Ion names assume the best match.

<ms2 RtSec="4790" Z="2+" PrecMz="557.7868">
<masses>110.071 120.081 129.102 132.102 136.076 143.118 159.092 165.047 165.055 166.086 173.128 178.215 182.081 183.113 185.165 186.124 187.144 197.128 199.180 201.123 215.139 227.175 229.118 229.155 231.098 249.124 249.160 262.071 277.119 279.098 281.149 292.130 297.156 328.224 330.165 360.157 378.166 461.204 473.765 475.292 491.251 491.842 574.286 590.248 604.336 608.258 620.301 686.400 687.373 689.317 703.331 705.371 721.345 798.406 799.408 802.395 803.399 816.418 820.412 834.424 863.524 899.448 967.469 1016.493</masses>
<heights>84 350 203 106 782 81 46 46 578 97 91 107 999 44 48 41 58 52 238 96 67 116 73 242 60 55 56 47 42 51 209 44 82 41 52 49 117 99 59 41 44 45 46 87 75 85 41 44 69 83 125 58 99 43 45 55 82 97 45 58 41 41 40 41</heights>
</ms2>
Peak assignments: y1 +Y (182.081) | y2 +V (281.149) | b2 +LI (227.175) | b3 +T (328.224) | b4 +F (475.292) | b5 +E (604.336) | b7 +TE (834.424) | b6-H2O (687.373) | b7-H2O (816.418) | a2 (199.180) | int IT-CO (187.144) | int IT-H2O (197.128) | int EV-CO (201.123) | int IT (215.139) | int EV (229.118) | int ET (231.098) | int TF (249.124) | int FE (277.119) | int TEV (330.165) | int TFE-H2O (360.157) | int TFE (378.166) | int ITFE (491.251) | immonium F (120.081) | immonium Y (136.076)
Proposed peptide: LITFETEVY, 99%
Molecular formula: C53H79N9O17
Calculated mass: 1113.5594 Da
Mass error: -0.3 ppm
Explained intensity: 53%
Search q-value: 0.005
Source protein: Signal transducer and activator of transcription 3 (STAT3, P40763)
Residues: 438-446
Taxon: Homo sapiens
Observed mass: 1113.559 Da
Order taken from the database: T6-E7

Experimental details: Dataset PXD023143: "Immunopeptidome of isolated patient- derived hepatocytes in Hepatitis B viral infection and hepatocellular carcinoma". Sample: Homo sapiens. HLA-I immunoprecipitation from isolated hepatocytes; peptides eluted with 0.15% TFA, 10 kDa filtered, C18/HLB desalted; nanoLC (50 cm C18, 2 h gradient) on Orbitrap Fusion Lumos, positive mode, DDA with HCD fragmentation. The sample: extract: HLA-I bound peptides (immunoprecipitation). Which protease was used? None; the peptides were measured undigested. How were the spectra acquired? On Orbitrap Fusion Lumos, using HCD.